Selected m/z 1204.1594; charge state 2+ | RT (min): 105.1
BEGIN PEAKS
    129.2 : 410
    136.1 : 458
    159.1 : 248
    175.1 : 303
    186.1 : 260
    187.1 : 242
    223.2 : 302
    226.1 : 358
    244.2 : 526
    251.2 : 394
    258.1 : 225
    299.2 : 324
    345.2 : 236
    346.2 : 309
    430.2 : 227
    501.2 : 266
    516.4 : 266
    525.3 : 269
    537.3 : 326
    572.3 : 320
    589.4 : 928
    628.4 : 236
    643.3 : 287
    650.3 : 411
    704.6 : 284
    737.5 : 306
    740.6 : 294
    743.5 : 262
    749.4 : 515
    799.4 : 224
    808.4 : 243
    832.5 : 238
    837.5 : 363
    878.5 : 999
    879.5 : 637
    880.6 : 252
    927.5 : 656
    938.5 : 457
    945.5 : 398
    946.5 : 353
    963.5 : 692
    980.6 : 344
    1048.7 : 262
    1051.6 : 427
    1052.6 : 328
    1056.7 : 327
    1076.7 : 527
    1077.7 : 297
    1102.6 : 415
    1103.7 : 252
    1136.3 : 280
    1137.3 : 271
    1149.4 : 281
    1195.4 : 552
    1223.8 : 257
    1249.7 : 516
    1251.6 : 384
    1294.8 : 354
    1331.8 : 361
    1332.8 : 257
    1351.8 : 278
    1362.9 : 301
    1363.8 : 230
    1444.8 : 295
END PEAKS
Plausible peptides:
* HIGNDIVTIIFQEPGALPFTPK: 99%
Modifications: none | Elemental formula: C113H175N27O31 | Monoisotopic mass: 2406.2947 Da | Share of listed intensity explained: 42% | Bonds covered: 12 of 21
Identified fragments: 129.2 -> y1-H2O; 223.2 -> a2; 226.1 -> y2-H2O; 244.2 -> y2; 251.2 -> b2; 345.2 -> y3; 537.3 -> b5; 589.4 -> y5; 650.3 -> b6; 749.4 -> b7; 832.5 -> b8-H2O; 927.5 -> y9; 945.5 -> b9-H2O; 963.5 -> b9; 1048.7 -> a10; 1056.7 -> y10; 1076.7 -> b10; 1077.7 -> b10 iso1; 1195.4 -> precursor-H2O++; 1223.8 -> b11; 1331.8 -> y12; 1332.8 -> y12 iso1; 1351.8 -> b12; 1444.8 -> y13

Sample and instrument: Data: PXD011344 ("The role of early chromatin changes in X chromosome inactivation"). The sample material stems from Mus musculus. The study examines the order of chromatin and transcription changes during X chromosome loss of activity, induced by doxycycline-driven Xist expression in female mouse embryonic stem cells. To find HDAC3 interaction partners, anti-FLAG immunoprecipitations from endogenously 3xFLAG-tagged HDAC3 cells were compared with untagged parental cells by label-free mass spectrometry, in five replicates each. Experimental condition: strain: TX1072 female embryonic stem cell line or derived clone; material: embryonic stem cell nuclear extract; extract: anti-FLAG immunoprecipitation, on-bead digest. Digestion was done with trypsin. For these measurements the instrument was Orbitrap Fusion and fragmentation was done by HCD. Low-resolution MS/MS; allow 0.5 m/z on fragment masses.